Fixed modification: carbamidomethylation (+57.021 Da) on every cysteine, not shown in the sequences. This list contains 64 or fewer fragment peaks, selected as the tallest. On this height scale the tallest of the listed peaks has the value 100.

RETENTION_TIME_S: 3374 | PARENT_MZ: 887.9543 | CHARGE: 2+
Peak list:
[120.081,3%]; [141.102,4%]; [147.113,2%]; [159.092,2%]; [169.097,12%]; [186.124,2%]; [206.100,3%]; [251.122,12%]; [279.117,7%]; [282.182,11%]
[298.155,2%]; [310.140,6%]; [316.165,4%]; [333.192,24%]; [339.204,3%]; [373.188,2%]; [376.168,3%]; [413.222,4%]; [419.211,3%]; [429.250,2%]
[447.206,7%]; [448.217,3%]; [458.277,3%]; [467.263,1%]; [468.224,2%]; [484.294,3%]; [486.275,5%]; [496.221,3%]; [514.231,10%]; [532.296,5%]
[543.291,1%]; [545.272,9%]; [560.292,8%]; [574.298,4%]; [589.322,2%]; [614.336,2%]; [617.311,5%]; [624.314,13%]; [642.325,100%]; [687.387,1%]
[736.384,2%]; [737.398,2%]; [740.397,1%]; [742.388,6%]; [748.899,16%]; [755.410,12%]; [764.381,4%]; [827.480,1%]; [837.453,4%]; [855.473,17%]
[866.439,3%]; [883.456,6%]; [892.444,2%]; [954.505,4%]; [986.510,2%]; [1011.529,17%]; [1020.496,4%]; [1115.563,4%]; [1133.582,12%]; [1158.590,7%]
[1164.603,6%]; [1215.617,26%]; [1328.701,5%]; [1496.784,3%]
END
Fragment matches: y(1) 147.113 | y(2) 333.192 | y(3) 448.217 | y(4) 545.272 | y(5) 642.325 | y(6) 755.410 | y(8) 954.505 | y(9) 1011.529 | y(10) 1158.590 | y(11) 1215.617 | y(12) 1328.701 | y(14) 1496.784 | y(14)++ 748.899 | b(2) 279.117 | b(3) 376.168 | b(4) 447.206 | b(5) 560.292 | b(6) 617.311 | b(7) 764.381 | b(9) 892.444 | b(10) 1020.496 | b(11) 1133.582 | y(2)-NH3 316.165 | y(5)-H2O 624.314 | y(6)-H2O 737.398 | y(7)-NH3 866.439 | b(11)-H2O 1115.563 | a(2) 251.122 | a(4) 419.211 | a(5) 532.296 | a(6) 589.322 | a(7) 736.384 | int(PA-CO) 141.102 | int(PA) 169.097 | int(PAL) 282.182 | int(PPD) 310.140 | int(QLP) 339.204 | int(FPAL) 429.250 | int(PALGF) 486.275 | int(PPDW) 496.221 | int(PALGFG) 543.291 | imm. F 120.081 | imm. W 159.092
Call: MFPALGFGAQLPPDWK
P(correct): 99%
Formula: C86H123N19O20S
Calculated mass: 1773.8912 Da
Mass error: +1.6 ppm
Intensity explained: 82%
Bonds covered: 14 of 15
Source protein: Copine-2 (CPNE2, Q96FN4)
Observed mass: 1773.894 Da

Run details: Species: Homo sapiens. Enzyme used for proteolysis: trypsin. Fragmentation used: HCD.